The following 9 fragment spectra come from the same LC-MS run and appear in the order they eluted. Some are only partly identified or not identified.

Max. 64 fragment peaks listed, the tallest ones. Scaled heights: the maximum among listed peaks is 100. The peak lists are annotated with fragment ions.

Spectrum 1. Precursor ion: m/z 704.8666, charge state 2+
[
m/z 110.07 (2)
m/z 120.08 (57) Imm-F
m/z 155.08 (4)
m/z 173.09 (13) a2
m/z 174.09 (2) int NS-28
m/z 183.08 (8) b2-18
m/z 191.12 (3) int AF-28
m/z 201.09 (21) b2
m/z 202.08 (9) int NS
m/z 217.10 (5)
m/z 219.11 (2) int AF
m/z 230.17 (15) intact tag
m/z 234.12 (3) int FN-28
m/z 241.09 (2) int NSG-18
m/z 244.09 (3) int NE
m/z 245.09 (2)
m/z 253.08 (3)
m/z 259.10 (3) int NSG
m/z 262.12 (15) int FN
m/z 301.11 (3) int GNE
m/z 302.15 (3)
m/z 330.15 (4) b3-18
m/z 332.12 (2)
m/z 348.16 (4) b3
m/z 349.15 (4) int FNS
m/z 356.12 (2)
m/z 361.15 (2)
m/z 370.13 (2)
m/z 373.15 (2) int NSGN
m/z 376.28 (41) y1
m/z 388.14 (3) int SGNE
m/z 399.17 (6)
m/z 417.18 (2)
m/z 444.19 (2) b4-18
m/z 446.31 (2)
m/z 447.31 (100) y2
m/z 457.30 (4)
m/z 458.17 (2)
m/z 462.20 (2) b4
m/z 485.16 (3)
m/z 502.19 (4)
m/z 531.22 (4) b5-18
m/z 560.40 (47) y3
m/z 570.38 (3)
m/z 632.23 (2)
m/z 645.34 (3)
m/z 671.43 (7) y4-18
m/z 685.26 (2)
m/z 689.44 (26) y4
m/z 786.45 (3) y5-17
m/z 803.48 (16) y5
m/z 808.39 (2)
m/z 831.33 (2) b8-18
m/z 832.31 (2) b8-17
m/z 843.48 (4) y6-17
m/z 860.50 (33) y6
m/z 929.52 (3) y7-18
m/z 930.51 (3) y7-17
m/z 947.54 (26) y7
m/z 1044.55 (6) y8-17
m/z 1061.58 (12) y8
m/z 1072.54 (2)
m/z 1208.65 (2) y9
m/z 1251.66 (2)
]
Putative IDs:
- EAFNSGNEIAK(tmt) - firm, 99%
Matched intensity: 89% | Cleavages seen: 9 of 10 | Residues whose order the peaks leave open: E1-A2

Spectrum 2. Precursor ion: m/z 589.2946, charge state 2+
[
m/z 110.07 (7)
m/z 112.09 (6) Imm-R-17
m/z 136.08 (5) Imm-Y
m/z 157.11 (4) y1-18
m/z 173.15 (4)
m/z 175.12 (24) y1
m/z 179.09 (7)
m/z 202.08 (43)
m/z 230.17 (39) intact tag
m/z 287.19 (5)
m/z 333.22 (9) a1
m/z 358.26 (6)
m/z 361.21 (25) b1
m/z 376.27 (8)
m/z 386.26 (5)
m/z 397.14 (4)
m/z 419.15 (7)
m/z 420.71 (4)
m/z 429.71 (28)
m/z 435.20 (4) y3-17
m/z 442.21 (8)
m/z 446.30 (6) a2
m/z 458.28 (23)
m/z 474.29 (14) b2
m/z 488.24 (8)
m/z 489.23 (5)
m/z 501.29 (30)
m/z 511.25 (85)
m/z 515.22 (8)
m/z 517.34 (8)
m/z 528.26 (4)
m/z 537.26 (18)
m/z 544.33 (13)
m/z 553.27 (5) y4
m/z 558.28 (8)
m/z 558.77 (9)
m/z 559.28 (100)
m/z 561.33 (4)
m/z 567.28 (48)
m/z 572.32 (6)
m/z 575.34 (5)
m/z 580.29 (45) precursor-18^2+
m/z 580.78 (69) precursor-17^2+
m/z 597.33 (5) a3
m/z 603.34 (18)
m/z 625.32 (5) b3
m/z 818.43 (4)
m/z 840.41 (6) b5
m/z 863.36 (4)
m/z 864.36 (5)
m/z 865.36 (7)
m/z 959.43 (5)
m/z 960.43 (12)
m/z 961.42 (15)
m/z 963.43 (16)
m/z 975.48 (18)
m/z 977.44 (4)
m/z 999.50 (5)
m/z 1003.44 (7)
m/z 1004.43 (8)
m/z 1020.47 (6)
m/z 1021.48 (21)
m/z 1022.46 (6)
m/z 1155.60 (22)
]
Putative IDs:
- (tmt)-MLETNYR with a sodium ion in place of a proton (+21.982 Da); the site is not settled - fair, 65%

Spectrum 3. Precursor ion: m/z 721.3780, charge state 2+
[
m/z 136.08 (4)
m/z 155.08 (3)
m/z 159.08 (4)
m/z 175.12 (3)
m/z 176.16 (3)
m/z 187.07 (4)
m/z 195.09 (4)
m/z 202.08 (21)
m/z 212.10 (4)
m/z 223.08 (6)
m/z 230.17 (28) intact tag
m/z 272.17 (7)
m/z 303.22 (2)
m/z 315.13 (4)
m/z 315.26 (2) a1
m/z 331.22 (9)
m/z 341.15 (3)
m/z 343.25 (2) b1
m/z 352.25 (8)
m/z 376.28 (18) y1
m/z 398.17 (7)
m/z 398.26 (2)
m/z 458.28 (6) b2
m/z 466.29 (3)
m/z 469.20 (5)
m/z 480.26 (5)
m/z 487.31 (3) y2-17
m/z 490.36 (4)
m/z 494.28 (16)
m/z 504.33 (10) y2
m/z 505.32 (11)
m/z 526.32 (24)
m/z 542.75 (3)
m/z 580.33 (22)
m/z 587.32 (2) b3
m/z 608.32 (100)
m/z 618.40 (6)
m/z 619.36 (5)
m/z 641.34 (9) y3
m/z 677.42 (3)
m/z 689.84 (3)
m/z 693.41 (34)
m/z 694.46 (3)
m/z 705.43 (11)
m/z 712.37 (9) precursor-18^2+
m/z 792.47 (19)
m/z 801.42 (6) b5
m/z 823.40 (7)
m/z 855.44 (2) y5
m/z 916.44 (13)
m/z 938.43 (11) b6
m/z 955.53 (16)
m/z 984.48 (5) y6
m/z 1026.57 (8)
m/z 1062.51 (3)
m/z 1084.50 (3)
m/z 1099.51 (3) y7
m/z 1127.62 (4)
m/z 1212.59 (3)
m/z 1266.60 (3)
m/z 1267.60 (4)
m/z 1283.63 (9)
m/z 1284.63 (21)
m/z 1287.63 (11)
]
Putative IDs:
- (tmt)-IDEVDDQK(tmt) with a sodium ion in place of a proton (+21.982 Da); the site is not settled - tentative, 40%

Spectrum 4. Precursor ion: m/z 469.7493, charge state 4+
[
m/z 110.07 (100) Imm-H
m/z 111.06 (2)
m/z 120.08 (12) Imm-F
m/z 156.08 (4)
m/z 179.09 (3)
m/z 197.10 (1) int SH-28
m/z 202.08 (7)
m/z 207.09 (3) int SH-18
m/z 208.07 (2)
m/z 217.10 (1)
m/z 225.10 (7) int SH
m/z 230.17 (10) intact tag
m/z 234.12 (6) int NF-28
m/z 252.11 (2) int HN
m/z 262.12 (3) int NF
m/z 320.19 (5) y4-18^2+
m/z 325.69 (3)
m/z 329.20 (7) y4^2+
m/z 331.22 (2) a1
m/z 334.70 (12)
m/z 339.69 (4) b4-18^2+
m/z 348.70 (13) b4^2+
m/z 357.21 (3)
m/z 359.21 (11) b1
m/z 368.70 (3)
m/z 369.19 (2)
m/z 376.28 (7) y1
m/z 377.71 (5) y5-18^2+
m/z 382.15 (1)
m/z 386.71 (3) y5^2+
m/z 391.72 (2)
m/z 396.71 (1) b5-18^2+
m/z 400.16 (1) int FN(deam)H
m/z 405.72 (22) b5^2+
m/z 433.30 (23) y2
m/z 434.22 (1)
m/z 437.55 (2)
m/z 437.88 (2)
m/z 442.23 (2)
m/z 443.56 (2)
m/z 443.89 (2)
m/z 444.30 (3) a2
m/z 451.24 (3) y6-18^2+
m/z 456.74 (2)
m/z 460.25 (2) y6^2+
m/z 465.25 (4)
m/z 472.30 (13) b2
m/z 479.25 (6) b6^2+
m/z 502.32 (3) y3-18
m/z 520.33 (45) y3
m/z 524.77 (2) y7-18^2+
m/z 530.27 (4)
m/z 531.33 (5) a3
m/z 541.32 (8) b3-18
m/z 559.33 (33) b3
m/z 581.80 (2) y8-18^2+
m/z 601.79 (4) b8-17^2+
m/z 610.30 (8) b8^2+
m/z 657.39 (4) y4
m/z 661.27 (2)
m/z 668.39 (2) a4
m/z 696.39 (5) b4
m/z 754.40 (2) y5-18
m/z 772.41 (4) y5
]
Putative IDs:
- (tmt)-ELSHNFFN(deam)HSGK(tmt) - firm, 99%
Matched intensity: 86% | Cleavages seen: 11 of 11 | Residues whose order the peaks leave open: none

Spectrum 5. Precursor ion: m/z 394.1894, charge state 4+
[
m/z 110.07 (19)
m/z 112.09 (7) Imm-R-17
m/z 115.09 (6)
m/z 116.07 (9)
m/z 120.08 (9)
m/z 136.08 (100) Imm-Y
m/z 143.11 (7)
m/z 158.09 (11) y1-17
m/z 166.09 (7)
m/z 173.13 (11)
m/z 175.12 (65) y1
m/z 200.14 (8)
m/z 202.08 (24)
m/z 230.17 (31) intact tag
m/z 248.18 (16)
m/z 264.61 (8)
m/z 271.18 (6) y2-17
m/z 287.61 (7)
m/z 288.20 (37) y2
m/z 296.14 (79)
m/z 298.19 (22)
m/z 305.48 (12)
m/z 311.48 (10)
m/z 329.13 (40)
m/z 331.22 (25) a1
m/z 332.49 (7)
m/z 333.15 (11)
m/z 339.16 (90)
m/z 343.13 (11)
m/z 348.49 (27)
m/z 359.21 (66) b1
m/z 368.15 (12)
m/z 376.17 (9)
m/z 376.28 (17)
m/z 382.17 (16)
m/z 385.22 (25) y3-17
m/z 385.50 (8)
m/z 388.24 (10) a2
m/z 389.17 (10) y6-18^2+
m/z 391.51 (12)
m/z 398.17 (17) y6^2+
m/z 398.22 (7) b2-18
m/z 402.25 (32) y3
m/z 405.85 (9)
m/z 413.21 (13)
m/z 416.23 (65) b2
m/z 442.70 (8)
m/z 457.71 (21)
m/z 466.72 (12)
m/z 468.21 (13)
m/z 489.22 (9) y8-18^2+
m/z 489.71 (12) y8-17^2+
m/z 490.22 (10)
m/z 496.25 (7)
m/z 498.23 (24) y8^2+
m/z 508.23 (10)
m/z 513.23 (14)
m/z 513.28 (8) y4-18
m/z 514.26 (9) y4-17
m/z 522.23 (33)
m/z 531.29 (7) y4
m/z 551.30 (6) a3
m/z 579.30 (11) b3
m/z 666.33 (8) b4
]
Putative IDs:
- (tmt)-EGYSIPEENLR plus a calcium ion in place of two protons (+37.947 Da), site not determined - good, 90%

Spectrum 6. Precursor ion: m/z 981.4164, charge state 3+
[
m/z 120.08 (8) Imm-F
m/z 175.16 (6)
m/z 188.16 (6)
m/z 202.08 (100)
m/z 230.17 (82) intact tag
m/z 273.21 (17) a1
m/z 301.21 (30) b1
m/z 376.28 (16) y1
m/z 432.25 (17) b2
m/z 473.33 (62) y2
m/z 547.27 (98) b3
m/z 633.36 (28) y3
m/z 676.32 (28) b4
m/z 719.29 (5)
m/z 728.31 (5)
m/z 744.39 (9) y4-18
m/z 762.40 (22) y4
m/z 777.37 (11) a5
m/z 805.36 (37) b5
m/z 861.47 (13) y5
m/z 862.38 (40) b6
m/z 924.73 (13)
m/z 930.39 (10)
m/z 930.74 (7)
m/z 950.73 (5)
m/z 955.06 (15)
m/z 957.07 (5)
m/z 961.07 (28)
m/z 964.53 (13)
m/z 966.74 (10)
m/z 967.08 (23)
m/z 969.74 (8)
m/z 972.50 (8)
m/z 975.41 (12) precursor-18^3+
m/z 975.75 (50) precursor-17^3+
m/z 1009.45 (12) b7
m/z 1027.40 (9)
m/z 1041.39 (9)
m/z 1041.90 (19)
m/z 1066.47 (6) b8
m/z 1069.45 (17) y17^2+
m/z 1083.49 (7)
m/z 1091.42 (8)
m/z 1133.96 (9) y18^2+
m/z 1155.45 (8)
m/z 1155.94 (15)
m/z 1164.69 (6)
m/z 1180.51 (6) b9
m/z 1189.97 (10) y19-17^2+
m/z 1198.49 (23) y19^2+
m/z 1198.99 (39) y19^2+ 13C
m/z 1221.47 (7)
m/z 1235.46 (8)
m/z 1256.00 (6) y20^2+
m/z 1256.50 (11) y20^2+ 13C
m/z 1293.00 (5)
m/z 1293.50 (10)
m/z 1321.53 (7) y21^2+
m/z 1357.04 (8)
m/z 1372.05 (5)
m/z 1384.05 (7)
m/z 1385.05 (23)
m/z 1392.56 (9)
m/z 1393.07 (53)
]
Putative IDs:
- (tmt)-AMDEEGFGNC(cam)SNTGAC(cam)EVEC(cam)PK(tmt), carrying a sodium ion in place of a proton (+21.982 Da) at an undetermined site - good, 90%

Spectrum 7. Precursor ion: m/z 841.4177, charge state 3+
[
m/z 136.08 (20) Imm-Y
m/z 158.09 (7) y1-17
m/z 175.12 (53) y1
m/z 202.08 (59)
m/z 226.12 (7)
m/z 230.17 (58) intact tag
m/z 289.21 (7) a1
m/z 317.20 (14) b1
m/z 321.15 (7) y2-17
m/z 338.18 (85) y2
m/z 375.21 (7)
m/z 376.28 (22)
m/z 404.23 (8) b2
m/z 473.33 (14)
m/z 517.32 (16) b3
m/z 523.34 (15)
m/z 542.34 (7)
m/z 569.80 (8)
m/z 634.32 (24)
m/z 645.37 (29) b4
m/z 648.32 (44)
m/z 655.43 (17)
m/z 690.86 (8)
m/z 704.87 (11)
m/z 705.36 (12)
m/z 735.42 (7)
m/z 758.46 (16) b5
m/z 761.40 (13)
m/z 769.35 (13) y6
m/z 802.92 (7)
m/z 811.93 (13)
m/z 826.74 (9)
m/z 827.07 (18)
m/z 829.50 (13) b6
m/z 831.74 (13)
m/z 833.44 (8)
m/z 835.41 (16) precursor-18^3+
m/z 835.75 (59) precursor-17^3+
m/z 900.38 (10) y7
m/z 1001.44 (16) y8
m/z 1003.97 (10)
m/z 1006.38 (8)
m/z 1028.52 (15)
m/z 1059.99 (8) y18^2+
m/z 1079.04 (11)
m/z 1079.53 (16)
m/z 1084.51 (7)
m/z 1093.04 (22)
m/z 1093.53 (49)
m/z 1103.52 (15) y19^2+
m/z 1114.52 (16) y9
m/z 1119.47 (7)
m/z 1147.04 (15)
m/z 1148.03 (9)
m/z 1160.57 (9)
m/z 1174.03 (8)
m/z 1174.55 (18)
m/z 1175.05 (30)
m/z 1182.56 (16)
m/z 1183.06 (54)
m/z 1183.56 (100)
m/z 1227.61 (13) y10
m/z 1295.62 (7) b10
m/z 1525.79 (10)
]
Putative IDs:
- (tmt)-SSLQLANNSEILTMSSQEYR with a sodium ion in place of a proton (+21.982 Da); the site is not settled - good, 90%

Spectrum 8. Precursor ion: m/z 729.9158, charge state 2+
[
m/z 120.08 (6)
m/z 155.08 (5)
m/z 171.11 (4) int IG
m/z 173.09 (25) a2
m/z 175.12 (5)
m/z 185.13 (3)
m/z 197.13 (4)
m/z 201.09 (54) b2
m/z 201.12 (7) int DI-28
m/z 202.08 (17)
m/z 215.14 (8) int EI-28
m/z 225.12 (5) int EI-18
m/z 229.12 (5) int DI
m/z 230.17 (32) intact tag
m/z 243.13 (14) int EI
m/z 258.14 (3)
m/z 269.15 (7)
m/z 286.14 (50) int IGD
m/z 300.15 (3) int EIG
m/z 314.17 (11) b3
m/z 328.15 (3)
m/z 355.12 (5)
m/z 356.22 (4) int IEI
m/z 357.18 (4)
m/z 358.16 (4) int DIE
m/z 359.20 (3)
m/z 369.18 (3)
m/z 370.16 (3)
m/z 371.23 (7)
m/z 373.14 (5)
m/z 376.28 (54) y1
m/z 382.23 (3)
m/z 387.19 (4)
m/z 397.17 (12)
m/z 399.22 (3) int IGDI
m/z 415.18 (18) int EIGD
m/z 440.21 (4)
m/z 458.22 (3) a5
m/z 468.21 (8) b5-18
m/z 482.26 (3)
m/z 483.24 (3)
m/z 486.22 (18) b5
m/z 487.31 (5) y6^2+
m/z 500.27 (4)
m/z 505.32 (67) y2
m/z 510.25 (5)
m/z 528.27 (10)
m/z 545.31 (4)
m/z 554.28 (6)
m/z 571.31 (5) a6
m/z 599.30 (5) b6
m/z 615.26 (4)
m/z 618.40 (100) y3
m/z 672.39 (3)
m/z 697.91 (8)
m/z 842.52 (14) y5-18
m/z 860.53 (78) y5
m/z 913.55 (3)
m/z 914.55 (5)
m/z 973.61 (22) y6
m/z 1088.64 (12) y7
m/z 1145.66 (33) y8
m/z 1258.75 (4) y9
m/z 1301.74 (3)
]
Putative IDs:
- AEIGDIEILEK(tmt) - firm, 99%
Matched intensity: 80% | Cleavages seen: 8 of 10 | Residues whose order the peaks leave open: A1-E2, E7-I8

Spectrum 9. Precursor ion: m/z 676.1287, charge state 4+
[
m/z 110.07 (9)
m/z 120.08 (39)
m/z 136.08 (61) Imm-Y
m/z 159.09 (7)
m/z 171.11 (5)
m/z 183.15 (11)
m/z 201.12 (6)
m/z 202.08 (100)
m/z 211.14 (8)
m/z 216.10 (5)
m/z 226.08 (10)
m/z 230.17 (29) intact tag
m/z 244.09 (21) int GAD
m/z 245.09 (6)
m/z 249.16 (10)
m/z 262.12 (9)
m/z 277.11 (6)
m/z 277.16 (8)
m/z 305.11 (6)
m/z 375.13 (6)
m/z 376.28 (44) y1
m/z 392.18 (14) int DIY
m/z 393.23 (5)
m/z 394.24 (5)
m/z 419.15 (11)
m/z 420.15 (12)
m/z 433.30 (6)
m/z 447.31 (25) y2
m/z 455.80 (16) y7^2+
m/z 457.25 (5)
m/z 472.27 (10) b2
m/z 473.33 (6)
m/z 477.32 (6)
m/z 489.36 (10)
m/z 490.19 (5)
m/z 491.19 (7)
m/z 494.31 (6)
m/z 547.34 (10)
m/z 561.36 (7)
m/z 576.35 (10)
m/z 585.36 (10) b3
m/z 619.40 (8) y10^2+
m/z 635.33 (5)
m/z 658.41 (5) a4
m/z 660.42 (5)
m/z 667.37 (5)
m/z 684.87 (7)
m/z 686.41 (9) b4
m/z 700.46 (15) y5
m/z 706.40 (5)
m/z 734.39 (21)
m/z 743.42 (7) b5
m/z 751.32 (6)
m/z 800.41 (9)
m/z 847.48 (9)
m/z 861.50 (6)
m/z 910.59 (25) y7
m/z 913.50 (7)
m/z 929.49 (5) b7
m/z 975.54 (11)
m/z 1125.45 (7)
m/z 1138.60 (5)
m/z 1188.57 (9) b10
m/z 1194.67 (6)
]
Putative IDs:
- (tmt)-NQLTGADGSDIYIDVPIGT(-h2o)IAK(tmt) - good, 85%
Matched intensity: 40% | Cleavages seen: 11 of 21 | Residues whose order the peaks leave open: N1-Q2, A6-D7, G8-D10, I11-Y12, I13-V15, P16-I17, G18-I20

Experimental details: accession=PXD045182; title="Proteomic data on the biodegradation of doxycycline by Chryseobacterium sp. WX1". The sample material stems from Chryseobacterium sp. P567. Experimental condition: strain: WX1; material: cells; time: 24 h; medium: doxycycline degradation medium. The peptides come from proteins digested with trypsin. MS/MS on Orbitrap Exploris 480, fragmentation by HCD.